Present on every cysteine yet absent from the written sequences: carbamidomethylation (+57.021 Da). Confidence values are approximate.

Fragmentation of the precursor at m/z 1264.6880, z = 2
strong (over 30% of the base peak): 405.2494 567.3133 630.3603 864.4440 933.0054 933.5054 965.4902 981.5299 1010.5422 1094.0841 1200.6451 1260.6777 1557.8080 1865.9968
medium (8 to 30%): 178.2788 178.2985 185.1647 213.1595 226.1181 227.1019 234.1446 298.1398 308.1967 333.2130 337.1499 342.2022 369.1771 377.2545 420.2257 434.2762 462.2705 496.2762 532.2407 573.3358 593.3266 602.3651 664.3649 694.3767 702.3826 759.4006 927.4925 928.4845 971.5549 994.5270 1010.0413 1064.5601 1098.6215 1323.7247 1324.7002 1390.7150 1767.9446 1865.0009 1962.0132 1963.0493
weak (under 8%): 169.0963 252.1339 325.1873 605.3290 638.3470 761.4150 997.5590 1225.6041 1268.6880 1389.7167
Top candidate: VLEPAGPPPIPAEPVVTPEAAYVSK
Conf.: almost certain
Next best: nothing close
Monoisotopic mass: 2527.3574 Da
Intensity explained: 74%
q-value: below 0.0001
From protein: Adenosine deaminase domain-containing protein 1 (Adad1, Q5SUE7)
Residues: 214-238
Organism: Mus musculus
Measured neutral mass: 2527.361 Da
Explained peaks: int. PA at 169.10, a_2 at 185.16, b_2 at 213.16, int. PAG at 226.12, int. EP at 227.10, y_2 at 234.14, int. GPP at 252.13, int. EPA at 298.14, int. PPI at 308.20, y_3 at 333.21, b_3 at 342.20, int. PEAA at 369.18, int. PPPI at 405.25, int. PAGPP at 420.23, y_4 at 496.28, int. PEAAY at 532.24, b_6 at 567.31, int. PPPIPA at 573.34, int. PAEPVV at 593.33, int. PPIPAE at 605.33, y_6 at 638.35, b_7 at 664.36, b_8 at 761.42, y_8 at 864.44, y_18²⁺ at 933.01, y_18²⁺ iso1 at 933.51, y_9 at 965.49, b_10 at 971.55, y_19²⁺ at 981.53, y_20²⁺ at 1010.04, y_20²⁺ iso1 at 1010.54, y_10 at 1064.56, y_22²⁺ at 1094.08, y_12 at 1260.68, b_13 at 1268.69, y_13 at 1389.72, y_13 iso1 at 1390.72, y_15 at 1557.81, y_17 at 1767.94, y_18 at 1865.00, y_18 iso1 at 1866.00

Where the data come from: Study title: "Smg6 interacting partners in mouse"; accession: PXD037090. Biological source: Mus musculus. Conditions of this sample: material: chromatoid body from testis; genotype: Smg6 germ-cell conditional knockout (Ngn3-Cre); extract: DDX4 immunoprecipitation (chromatoid body isolation). Protein cleavage by trypsin. The spectra come from LTQ Orbitrap Elite, and fragmentation was by HCD.